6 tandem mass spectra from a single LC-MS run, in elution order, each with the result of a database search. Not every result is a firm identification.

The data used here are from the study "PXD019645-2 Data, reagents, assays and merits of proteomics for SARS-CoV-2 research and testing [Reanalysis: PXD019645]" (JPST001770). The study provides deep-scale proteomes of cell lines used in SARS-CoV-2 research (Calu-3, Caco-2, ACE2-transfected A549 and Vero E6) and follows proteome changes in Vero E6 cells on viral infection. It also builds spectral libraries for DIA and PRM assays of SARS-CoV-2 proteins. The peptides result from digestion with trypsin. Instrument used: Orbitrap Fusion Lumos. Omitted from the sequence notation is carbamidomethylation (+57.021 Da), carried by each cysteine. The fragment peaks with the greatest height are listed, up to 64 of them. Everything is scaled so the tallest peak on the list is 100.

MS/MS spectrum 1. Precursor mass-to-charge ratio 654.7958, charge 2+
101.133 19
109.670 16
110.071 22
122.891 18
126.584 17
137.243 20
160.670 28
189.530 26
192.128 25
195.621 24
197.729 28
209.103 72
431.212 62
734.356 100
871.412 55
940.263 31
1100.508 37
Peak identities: 110.071 immonium H, 209.103 b2, 734.356 y6, 871.412 y7, 1100.508 y9
Sequences that fit:
#1 AHNDHPNNFSR (confidence 90%)

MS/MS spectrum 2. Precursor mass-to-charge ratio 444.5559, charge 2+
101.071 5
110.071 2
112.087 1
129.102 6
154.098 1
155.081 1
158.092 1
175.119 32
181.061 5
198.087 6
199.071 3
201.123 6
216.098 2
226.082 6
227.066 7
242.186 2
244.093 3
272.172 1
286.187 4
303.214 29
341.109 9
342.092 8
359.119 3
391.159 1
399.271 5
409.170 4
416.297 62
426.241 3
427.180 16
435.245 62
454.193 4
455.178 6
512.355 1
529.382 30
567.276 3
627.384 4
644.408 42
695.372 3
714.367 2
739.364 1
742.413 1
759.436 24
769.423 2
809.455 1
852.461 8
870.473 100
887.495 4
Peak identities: none made
Sequences that fit: unidentified
Part of the spectrum fits: QDDILKR, charge 2, m/z 444.25; its peaks: 175.119 y1, 244.093 b2, 303.214 y2, 359.119 b3, 416.297 y3, 529.382 y4, 644.408 y5, 759.436 y6

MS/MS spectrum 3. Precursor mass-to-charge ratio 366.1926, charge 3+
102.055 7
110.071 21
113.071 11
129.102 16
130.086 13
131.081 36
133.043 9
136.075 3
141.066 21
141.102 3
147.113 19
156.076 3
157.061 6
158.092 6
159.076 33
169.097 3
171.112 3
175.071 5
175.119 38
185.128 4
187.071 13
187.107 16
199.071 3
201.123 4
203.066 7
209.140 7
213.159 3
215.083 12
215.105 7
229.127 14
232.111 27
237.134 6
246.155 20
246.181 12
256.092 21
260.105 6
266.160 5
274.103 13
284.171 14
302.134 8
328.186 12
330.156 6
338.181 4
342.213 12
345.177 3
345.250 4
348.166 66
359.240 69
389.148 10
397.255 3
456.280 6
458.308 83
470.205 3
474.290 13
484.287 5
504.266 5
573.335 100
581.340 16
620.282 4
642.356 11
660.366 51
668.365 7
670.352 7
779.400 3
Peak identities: 102.055 immonium E, 110.071 immonium H, 129.102 y1-H2O, 130.086 y1-NH3, 147.113 y1, 171.112 b2, 266.160 y2-H2O, 284.171 y2, 397.255 y3, 484.287 y4, 581.340 y5, 668.365 y6, 779.400 y7-H2O
Sequences that fit:
#1 LGEESPSLHK (confidence 90%)

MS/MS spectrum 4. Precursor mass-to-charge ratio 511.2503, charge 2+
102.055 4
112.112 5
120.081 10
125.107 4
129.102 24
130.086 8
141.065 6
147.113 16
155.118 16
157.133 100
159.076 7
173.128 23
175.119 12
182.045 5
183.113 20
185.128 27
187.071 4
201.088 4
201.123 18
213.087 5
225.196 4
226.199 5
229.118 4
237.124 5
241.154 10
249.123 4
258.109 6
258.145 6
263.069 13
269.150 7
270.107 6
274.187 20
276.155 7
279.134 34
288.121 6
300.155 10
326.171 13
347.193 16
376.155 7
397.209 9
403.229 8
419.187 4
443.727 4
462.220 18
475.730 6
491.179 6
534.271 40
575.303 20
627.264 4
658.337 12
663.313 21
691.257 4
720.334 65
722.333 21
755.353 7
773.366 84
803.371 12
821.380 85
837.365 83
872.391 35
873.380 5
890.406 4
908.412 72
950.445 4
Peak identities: none made
Sequences that fit: no peptide assigned

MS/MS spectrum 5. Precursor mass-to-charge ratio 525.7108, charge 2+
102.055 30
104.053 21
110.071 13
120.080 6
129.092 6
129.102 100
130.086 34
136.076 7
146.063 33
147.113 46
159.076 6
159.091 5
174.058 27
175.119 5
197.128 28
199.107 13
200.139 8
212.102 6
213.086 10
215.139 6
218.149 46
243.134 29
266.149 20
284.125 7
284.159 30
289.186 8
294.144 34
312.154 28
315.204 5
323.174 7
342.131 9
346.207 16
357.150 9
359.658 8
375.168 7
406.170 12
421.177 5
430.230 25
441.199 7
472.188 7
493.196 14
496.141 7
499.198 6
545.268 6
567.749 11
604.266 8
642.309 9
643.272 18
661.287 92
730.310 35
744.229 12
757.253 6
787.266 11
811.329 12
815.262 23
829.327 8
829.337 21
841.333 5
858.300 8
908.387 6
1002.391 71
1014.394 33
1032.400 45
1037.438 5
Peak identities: none made
Sequences that fit: no peptide assigned

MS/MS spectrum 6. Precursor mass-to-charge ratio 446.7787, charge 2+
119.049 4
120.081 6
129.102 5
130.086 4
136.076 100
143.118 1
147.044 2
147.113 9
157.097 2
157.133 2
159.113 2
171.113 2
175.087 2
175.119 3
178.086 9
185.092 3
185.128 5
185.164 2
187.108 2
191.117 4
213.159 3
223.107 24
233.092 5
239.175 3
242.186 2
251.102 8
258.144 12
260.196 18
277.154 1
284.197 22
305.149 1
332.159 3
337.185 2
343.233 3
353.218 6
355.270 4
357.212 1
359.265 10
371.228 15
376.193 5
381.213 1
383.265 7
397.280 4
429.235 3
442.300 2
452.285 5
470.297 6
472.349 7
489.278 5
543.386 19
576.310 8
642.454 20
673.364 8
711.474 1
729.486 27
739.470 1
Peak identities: 129.102 y1-H2O, 130.086 y1-NH3, 136.076 immonium Y, 143.118 int VA-CO, 147.113 y1, 157.133 int AL-CO, 159.113 int SV-CO, 171.113 int VA, 185.128 int AL, 185.164 int LV-CO, 187.108 int SV, 213.159 int LV, 223.107 a2, 233.092 b2-H2O, 242.186 y2-H2O, 251.102 b2, 258.144 int SVA, 260.196 y2, 284.197 int VAL, 332.159 b3-H2O, 359.265 y3, 371.228 int SVAL, 383.265 int VALV, 397.280 int ALVL, 472.349 y4, 543.386 y5, 642.454 y6, 711.474 y7-H2O, 729.486 y7
Sequences that fit:
#1 YSVALVLK (confidence 99%)